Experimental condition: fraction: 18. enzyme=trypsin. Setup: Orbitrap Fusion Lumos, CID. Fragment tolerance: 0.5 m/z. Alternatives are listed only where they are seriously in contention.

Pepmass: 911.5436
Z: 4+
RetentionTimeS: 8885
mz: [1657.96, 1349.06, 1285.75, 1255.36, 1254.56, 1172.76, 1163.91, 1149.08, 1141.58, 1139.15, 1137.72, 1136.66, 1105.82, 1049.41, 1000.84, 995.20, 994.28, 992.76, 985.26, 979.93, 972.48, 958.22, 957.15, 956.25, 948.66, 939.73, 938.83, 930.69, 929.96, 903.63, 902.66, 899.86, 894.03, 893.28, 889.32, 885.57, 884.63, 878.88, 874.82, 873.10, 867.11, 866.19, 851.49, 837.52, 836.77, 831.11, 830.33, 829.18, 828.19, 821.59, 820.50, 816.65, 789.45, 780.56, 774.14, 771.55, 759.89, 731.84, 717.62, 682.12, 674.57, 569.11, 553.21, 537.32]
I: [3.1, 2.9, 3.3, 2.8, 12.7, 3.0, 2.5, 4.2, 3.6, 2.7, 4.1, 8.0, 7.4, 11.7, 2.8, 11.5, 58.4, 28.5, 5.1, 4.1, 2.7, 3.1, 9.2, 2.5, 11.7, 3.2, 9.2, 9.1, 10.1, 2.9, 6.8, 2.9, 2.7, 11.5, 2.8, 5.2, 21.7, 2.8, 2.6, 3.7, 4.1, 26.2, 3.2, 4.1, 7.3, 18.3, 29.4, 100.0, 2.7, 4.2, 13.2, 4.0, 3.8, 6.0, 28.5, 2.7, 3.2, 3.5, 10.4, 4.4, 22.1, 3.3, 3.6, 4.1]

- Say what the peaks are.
  820.50 is y5, 780.56 is y10 2+, 829.18 is y11 2+, 893.28 is y12 2+, 957.15 is y13 2+, 992.76 is y14 2+, 1049.41 is y15 2+, 1254.56 is y19 2+, 1657.96 is y26 2+, 789.45 is b5, 902.66 is b6, 1136.66 is b8, 682.12 is b10 2+, 717.62 is b11 2+, 774.14 is b12 2+, 866.19 is b14 2+, 929.96 is b15 2+, 994.28 is b16 2+, 537.32 is b3-H2O, 884.63 is b6-H2O, 674.57 is y8 2+ or a4, 821.59 is y5 isotope, 885.57 is b6-H2O isotope, 903.63 is b6 isotope, 1137.72 is b8 isotope

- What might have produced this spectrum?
  [+229.1629]-VLLFSLPHPEALLAQQPPDAVK[+229.1629]PAIYK[+229.1629], 0.99

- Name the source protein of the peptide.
  General transcription factor 3C polypeptide 2 (GTF3C2, Q8WUA4), residues 508 to 534.

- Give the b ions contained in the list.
  b5, b6, b8, b10, b11, b12, b14, b15 and b16.

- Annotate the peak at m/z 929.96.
  The m/z 929.96 peak is b15 2+, meaning the first 15 residues (VLLFSLPHPEALLAQ), charge 2+.